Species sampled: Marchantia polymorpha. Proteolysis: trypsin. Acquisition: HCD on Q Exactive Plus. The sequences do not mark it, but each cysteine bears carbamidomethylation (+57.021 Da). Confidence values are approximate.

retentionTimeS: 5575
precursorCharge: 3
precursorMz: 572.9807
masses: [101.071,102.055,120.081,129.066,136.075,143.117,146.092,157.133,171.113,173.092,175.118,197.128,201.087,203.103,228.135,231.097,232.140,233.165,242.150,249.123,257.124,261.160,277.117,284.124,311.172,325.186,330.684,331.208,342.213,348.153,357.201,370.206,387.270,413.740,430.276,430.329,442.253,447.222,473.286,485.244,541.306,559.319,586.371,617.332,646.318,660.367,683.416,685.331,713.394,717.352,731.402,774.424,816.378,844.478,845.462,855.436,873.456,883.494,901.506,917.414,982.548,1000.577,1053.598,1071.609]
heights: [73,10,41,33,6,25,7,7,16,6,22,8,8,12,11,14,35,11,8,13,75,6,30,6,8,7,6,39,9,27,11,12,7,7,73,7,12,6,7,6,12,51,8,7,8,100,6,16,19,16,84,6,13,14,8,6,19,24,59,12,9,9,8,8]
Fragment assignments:
  175.118 y1 +R
  232.140 y2 +G
  331.208 y3 +V
  430.276 y4 +V
  559.319 y5 +E
  660.367 y6 +T
  330.684 y6++
  731.402 y7 +A
  844.478 y8 +L
  901.506 y9 +G
  1000.577 y10 +V
  1071.609 y11 +A
  129.066 b2 +GA
  257.124 b3 +Q
  370.206 b4 +I
  646.318 b6 +FE
  717.352 b7 +A
  541.306 y5-H2O
  713.394 y7-H2O
  357.201 y7-H2O++
  413.740 y8-H2O++
  883.494 y9-H2O
  442.253 y9-H2O++
  1053.598 y11-H2O
  855.436 b9-H2O
  101.071 a2
  342.213 a4
  143.117 int AV-CO
  171.113 int AV
  173.092 int AT
  201.087 int EA
  203.103 int TE-CO
  228.135 int AVG
  231.097 int TE
  233.165 int IF-CO
  242.150 int QI
  249.123 int FE-CO
  261.160 int IF
  277.117 int FE
  348.153 int FEA
  447.222 int FEAV
  102.055 E immonium
  120.081 F immonium
Matches: {"GAQIFEAVGLATEVVGR": 0.99}
Molecular formula: C76H125N21O24
Theoretical neutral mass: 1715.9206 Da
Precursor mass error: -0.2 ppm
Explained intensity: 86%
Cleavages seen: 14 of 16
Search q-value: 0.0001
Measured neutral mass: 1715.920 Da
Residues the ladder does not order: G1-A2, F5-E6